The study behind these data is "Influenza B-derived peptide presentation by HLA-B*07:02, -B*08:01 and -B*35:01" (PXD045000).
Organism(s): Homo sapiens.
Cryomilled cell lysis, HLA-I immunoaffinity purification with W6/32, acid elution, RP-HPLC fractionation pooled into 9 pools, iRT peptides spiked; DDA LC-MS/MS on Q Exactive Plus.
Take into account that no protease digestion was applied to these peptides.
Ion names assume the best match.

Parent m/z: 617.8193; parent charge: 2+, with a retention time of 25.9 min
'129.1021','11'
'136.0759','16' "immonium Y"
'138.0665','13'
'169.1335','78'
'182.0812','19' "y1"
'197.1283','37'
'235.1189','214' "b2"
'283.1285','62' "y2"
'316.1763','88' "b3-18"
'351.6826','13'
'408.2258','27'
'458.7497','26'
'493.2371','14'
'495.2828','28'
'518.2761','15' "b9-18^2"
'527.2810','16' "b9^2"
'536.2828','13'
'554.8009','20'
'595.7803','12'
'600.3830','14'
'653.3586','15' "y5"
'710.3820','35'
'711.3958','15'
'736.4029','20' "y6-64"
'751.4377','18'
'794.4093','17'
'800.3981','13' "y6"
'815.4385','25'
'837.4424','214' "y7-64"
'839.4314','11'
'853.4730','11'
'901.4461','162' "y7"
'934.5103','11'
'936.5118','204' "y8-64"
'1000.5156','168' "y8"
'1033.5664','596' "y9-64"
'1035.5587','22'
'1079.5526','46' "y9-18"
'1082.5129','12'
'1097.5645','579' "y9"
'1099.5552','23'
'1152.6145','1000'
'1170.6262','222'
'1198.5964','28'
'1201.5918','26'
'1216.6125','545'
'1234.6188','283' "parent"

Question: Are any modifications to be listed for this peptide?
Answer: Yes, the peptide has oxidation on M5.

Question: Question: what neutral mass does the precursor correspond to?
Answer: A neutral mass of 1233.624 Da follows from (m/z − 1.00728) × 2.

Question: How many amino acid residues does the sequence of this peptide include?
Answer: Number of residues: 10.

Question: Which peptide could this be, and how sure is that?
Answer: HPVTM(ox)RTITY (high, 99%)

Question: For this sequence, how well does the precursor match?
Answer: The calculated value is m/z 617.8161, and the resulting error is +5.2 ppm.